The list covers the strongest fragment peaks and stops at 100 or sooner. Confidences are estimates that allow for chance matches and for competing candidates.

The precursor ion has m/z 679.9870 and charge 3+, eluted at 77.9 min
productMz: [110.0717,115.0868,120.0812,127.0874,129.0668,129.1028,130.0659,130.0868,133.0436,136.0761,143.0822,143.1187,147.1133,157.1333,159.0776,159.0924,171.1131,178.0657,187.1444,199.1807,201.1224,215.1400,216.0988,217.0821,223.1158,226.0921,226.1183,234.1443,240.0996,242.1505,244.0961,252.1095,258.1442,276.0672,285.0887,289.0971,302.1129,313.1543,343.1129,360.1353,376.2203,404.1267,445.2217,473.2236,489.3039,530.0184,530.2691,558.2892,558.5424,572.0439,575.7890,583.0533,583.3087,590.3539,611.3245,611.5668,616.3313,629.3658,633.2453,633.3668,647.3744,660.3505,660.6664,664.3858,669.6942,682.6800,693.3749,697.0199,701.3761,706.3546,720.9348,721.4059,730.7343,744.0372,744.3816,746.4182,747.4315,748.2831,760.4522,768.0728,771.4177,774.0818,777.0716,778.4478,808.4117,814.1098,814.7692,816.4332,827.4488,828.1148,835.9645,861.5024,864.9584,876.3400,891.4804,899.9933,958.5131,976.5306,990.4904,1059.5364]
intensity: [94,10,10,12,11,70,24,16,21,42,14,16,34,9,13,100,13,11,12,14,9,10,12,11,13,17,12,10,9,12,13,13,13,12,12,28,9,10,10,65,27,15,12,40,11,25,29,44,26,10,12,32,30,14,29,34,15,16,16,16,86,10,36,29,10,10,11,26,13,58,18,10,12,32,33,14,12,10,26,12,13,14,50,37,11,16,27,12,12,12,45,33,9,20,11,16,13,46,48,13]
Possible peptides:
1. C(cam)QAIC(cam)DQWDTLGTLTQK: 0.99
Monoisotopic mass: 2036.9296 Da; Error: +4.7 ppm; Bond coverage: 14 of 16; Measured neutral mass: 2036.939 Da; Order not fixed by the main ion series: C1-Q2, T15-Q16
Annotated peaks:
159.0924 imm. W
647.3744 y6
129.1028 y1-H2O
360.1353 b3
976.5306 y9
473.2236 b4
147.1133 y1
861.5024 y8
289.0971 b2
376.2203 y3
760.4522 y7
133.0436 a1
876.3400 b7
629.3658 y6-H2O
130.0868 y1-NH3
633.2453 b5
404.1267 int(C(cam)DQ)
590.3539 y5
958.5131 y9-H2O
258.1442 y2-NH3
445.2217 a4
489.3039 y4
748.2831 b6
343.1129 b3-NH3

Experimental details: Species in the dataset: Anolis carolinensis and Pogona vitticeps. Recorded for this sample: material: back skin. Cleavage enzyme: trypsin. Instrument: Orbitrap Exploris 480, HCD.